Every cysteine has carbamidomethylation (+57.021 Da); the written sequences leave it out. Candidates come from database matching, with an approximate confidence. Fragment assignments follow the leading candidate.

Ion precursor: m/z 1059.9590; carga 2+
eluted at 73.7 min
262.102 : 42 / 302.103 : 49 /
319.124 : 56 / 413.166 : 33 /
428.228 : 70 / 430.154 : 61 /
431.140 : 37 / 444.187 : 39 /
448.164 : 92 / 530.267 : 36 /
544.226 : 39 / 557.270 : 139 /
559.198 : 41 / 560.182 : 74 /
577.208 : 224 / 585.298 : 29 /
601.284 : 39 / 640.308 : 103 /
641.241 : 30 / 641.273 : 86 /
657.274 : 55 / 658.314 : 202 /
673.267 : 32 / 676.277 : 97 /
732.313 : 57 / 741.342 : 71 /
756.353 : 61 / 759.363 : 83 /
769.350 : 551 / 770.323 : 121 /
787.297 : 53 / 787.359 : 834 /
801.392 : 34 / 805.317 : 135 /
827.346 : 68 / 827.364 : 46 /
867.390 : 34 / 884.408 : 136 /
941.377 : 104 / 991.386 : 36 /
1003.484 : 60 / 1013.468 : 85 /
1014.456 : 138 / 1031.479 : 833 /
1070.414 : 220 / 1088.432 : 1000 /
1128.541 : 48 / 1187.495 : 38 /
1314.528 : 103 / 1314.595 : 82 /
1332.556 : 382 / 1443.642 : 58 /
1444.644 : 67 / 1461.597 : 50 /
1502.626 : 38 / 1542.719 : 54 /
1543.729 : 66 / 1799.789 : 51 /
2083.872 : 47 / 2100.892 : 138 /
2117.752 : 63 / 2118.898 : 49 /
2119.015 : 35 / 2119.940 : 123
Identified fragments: y2+ 262.10, y3+ 319.12, y4+ 448.16, y5+ 577.21, y6+ 676.28, y7+ 805.32, y9+ 991.39, y10+ 1088.43, y12+ 1332.56, y13+ 1461.60, b3+ 428.23, b4+ 557.27, b5+ 658.31, b6+ 787.36, b7+ 884.41, b8+ 1031.48, b9+ 1128.54, b11+ 1314.60, b12+ 1443.64, b13+ 1542.72, y4-H2O+ 430.15, y4-NH3+ 431.14, y5-H2O+ 559.20, y5-NH3+ 560.18, y10-H2O+ 1070.41, b5-H2O+ 640.31, b6-H2O+ 769.35, b7-NH3+ 867.39, b8-H2O+ 1013.47, b8-NH3+ 1014.46, a6+ 759.36, a8+ 1003.48, prec+ 2118.90, internal PGEE 413.17, internal WQE 444.19, internal PGEEVE 641.27, b12+ 13C 1444.64, b13+ 13C 1543.73
Candidate peptides:
* LWQETEPFPGEEVEEGNE 99%
Modifications: none
Formula: C93H131N21O36
Calculated monoisotopic mass: 2117.9066 Da
Error: -1.5 ppm
Backbone bonds with an ion: 13 of 17

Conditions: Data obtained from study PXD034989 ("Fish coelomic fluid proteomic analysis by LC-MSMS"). Protease for the digest: trypsin. Data acquired on timsTOF Pro.